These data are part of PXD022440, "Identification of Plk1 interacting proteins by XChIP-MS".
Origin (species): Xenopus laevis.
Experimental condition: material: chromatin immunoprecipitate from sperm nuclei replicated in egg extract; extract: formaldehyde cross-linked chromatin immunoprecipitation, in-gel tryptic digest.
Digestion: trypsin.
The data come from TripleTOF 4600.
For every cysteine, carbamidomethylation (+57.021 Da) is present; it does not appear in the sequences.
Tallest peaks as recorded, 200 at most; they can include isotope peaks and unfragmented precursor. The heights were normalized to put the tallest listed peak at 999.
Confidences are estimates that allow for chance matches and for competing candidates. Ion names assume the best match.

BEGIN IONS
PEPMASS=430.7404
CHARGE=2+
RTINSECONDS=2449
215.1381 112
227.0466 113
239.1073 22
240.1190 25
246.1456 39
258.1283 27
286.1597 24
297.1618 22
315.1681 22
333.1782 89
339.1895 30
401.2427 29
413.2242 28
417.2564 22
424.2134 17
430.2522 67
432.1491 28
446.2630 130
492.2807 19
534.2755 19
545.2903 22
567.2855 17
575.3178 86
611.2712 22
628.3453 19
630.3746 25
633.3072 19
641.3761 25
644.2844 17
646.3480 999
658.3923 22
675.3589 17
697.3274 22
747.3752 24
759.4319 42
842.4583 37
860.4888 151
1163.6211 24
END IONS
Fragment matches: 333.18 [y3 +GEK], 446.26 [y4 +L], 646.35 [y6 +AE], 759.43 [y7 +I], 215.14 [b2 +TI], 315.17 [y3-H2O], 628.35 [y6-H2O]
Potential peptides:
  TIAELGEK 95%
Modifications: none | Chemical formula: C37H65N9O14 | Mass error: +1.3 ppm | Share of listed intensity explained: 57% | Bond coverage: 4 of 7 | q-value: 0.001 | Measured neutral mass: 859.466 Da